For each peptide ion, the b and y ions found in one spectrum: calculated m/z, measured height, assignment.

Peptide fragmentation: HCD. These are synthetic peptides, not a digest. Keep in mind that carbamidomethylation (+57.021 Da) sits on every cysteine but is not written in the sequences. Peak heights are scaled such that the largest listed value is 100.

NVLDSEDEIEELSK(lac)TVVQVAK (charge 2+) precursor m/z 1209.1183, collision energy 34
147.11	50	y1
214.12	100	b2
218.15	36	y2
317.22	25	y3
327.20	59	b3
442.23	18	b4
445.28	48	y4
544.35	43	y5
643.41	27	y6
658.30	15	b6
744.46	26	y7
902.37	22	b8
944.58	11	y8
1031.61	53	y9
1144.69	21	y10
1273.74	17	y11
1402.78	36	y12
1515.86	16	y13

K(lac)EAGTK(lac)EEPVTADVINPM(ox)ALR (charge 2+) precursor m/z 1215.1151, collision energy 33
175.12	75	y1
288.20	32	y2
330.17	78	b2
401.20	53	b3
559.27	34	b5
603.33	77	y5
717.37	35	y6
759.39	22	b6
1216.64	100	y11
1412.76	80	y13

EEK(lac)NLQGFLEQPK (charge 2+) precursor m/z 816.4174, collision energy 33
147.11	21	y1
244.17	100	y2
259.09	9	b2
372.22	21	y3
459.21	30	b3
501.27	19	y4
573.25	7	b4
614.35	24	y5
686.34	9	b5
761.42	18	y6
818.44	90	y7
946.50	43	y8
1059.58	39	y9
1173.63	39	y10
1260.61	15	b10
1373.74	7	y11

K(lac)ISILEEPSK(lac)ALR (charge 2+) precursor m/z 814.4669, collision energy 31
175.12	17	y1
288.20	9	y2
314.21	54	b2
372.22	1	y6²⁺
401.24	49	b3
443.25	18	b7²⁺
501.27	3	y8²⁺
514.32	9	b4
535.29	2	b9²⁺
557.81	4	y9²⁺
559.36	4	y4
627.41	1	b5
714.41	1	y12²⁺
743.44	67	y6
872.48	35	y7
982.55	10	b8
1001.53	47	y8
1114.61	49	y9
1227.69	14	y10
1314.73	100	y11
1427.81	5	y12

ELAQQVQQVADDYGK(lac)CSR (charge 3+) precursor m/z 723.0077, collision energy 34
175.12	100	y1
243.13	66	b2
262.15	45	y2
570.29	66	b5
669.36	74	b6
679.32	41	y5
797.42	25	b7
925.47	53	b8

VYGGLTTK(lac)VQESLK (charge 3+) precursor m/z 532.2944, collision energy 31
147.11	100	y1
260.20	23	y2
263.14	34	b2
302.67	3	y5²⁺
347.23	64	y3
377.18	12	b4
452.26	16	y7²⁺
476.27	39	y4
490.27	12	b5
604.33	35	y5
638.36	2	y11²⁺
692.36	16	b7
703.40	85	y6
748.40	5	y13²⁺
903.51	13	y7
1004.56	14	y8
1105.61	1	y9
1218.69	4	y10

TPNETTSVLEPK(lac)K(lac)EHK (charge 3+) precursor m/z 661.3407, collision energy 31
147.11	18	y1
199.11	11	b2
307.17	1	y4²⁺
313.15	4	b3
407.23	9	y5²⁺
413.21	11	y3
442.19	16	b4
455.75	86	y6²⁺
543.24	7	b5
576.82	4	y8²⁺
613.33	15	y4
626.35	2	y9²⁺
644.29	28	b6
685.35	2	b12²⁺
720.39	3	y11²⁺
731.32	17	b7
770.91	4	y12²⁺
830.39	29	b8
835.44	6	y13²⁺
910.50	100	y6
918.45	1	b15²⁺
940.98	1	y15²⁺
943.47	10	b9
1039.54	27	y7
1072.52	3	b10
1152.63	17	y8
1251.69	3	y9
1338.73	1	y10
1439.77	1	y11

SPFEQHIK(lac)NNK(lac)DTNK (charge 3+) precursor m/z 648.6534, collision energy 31
131.08	4	y2²⁺
147.11	46	y1
185.09	84	b2
261.16	33	y2
332.16	13	b3
362.20	42	y3
363.66	10	b6²⁺
461.20	9	b4
477.23	39	y4
520.26	18	b8²⁺
577.29	10	b9²⁺
589.26	4	b5
609.82	11	y9²⁺
634.31	7	b10²⁺
677.35	22	y5
678.35	40	y10²⁺
726.32	14	b6
734.36	28	b11²⁺
742.38	21	y11²⁺
791.39	23	y6
791.88	4	b12²⁺
806.90	40	y12²⁺
839.40	10	b7
842.40	5	b13²⁺
880.43	100	y13²⁺
905.43	53	y7
928.96	17	y14²⁺
1039.52	8	b8
1105.55	54	y8
1153.56	1	b9
1218.63	20	y9
1355.69	2	y10
1483.75	1	y11

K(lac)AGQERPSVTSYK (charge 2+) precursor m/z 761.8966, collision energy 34
147.11	100	y1
272.16	26	b2
310.18	68	y2
397.21	23	y3
498.26	16	y4
626.32	20	y11²⁺
742.38	29	b6
781.41	23	y7
1025.54	34	b9
1126.59	34	b10
1213.62	70	b11
1251.63	59	y11
1322.67	19	y12
1376.68	49	b12

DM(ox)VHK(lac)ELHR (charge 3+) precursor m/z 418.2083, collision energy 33
156.59	13	y2²⁺
175.12	100	y1
213.13	12	y3²⁺
263.07	14	b2
312.18	67	y2
377.71	15	y5²⁺
425.26	34	y3
446.24	89	y6²⁺
495.78	28	y7²⁺
554.30	48	y4
754.42	67	y5
891.48	9	y6

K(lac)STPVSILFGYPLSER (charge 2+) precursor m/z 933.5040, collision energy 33
175.12	51	y1
288.16	41	b2
389.20	61	b3
486.26	26	b4
601.33	59	y5
764.39	18	y6
821.42	66	y7
968.48	89	y8
1081.57	100	y9
1194.65	36	y10
1281.68	89	y11
1380.75	10	y12
1477.80	89	y13
1578.85	19	y14